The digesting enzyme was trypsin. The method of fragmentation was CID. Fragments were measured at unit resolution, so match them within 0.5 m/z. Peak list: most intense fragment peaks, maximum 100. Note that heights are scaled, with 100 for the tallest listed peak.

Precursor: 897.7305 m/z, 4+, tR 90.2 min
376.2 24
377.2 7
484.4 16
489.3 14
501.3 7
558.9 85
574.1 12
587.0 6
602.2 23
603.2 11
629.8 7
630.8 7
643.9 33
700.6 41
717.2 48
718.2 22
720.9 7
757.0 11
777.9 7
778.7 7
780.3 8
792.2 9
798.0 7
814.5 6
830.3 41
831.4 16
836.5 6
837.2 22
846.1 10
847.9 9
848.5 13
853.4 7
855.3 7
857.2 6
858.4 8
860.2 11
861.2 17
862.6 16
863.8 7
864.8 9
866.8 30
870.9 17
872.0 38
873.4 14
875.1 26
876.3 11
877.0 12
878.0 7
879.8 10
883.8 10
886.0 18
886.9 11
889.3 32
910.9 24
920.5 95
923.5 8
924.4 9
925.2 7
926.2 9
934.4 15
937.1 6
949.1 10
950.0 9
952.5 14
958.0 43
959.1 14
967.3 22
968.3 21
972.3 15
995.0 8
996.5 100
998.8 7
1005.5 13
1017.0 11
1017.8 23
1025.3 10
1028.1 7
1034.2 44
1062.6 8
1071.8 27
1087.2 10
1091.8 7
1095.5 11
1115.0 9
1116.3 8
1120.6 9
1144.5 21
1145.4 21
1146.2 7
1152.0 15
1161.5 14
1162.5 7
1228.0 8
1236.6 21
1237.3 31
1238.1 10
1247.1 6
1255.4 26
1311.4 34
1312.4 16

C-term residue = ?
Lysine [K].

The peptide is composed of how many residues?
24 amino acid residues.

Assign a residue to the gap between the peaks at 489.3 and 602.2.
The residue matching the gap of 112.9 is leucine or isoleucine (L/I), residue mass 113.1.

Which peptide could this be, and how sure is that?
{"(tmt)-TALK(tmt)EDGILC(cam)C(cam)QGEC(cam)QWLHLDLIK(tmt)": "confident, 99%"}

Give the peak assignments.
558.9 b6^2; 717.2 y4; 958.0 b20^3; 700.6 b9^2; 830.3 y5; 1311.4 b18^2; 643.9 b8^2; 376.2 y1; 602.2 y3; 967.3 y6; 718.2 y4 iso1; 1236.6 y18^2; 870.9 y12^2; 831.4 y5 iso1; 1161.5 b16^2; 489.3 y2; 603.2 y3 iso1; 1025.3 y21^3; 924.4 b12^2; 780.3 b10^2; 1116.3 b6; 777.9 y10^2; 855.3 b4-NH3; 501.3 b5^2; 377.2 y1 iso1

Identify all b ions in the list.
b5, b6, b8, b9, b10, b12, b16, b18 and b20.

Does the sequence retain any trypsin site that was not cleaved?
The sequence shows 1: after K4.